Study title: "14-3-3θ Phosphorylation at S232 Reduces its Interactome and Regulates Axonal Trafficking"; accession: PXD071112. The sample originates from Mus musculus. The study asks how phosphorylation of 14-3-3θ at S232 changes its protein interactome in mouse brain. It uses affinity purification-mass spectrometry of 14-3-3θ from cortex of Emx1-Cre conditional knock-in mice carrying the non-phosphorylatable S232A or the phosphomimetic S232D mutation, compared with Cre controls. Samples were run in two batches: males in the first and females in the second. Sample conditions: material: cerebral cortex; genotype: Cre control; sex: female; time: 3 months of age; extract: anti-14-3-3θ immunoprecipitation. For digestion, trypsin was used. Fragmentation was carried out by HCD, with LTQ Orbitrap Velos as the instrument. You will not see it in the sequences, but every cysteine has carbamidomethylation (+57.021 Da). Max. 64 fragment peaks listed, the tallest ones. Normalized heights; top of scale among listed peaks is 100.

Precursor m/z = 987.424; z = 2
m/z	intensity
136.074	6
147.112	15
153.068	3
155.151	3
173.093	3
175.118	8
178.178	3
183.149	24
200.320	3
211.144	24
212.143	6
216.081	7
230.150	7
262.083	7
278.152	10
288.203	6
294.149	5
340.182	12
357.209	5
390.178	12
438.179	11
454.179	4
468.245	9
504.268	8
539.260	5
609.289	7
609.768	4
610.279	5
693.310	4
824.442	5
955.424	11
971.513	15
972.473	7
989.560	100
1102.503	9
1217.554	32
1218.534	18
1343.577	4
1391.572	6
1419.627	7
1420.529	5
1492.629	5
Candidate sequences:
1. (+26.02)-LAEQAERYDDMATCM(+15.99)K	0.50
2. (+26.02)-LAEQAERYDDM(+15.99)ATCMK	0.35
These differ only in where the modification sits.
Observed mass: 1972.833 Da
Marked peaks (first sequence):
mz,ion
147.11,y1
294.15,y2
454.18,y3
211.14,b2
340.18,b3
468.25,b4
824.44,b7
1102.50,b9
1217.55,b10
1419.63,b12
230.15,y2-CH4SO
390.18,y3-CH4SO
693.31,y6-CH4SO
183.15,a2
955.42,p-CH4SO++
136.07,immonium Y